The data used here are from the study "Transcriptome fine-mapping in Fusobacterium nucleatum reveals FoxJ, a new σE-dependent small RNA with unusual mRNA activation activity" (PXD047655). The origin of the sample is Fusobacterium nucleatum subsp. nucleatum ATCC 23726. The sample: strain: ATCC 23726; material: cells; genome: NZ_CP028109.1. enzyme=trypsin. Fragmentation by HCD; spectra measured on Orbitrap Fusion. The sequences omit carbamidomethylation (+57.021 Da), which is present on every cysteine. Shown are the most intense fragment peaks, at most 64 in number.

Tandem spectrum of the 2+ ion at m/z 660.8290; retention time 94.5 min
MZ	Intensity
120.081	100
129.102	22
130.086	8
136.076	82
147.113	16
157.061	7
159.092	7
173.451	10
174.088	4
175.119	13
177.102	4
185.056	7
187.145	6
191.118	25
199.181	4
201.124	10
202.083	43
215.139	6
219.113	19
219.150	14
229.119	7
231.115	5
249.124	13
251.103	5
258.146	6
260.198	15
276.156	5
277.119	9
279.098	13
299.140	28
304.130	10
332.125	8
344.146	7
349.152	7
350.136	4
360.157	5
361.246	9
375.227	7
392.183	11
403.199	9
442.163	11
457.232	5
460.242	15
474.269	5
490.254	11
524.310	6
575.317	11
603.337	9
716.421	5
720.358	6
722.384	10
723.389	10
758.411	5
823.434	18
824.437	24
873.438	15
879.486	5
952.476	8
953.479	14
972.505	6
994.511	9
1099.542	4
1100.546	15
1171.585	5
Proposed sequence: SNFVDSFYTLK (99%)
Molecular formula: C62H89N13O19; Calculated mass: 1319.6398 Da; Error: +2.8 ppm; Backbone bonds with an ion: 8 of 10; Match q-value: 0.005; From protein: ATPase AAA-type core domain-containing protein (HMPREF0397_0949, D5RCL4); Location: 42-52; Neutral mass: 1319.643 Da
Interpreted peaks: y1 (147.113); y2 (260.198); y3 (361.246); y4 (524.310); y6 (758.411); y7 (873.438); y8 (972.505); b2 (202.083); b3 (349.152); y1-H2O (129.102); y1-NH3 (130.086); b2-NH3 (185.056); b3-NH3 (332.125); a2 (174.088); TL-CO internal (187.145); TL internal (215.139); DSF internal (350.136); imm(F) (120.081); imm(Y) (136.076)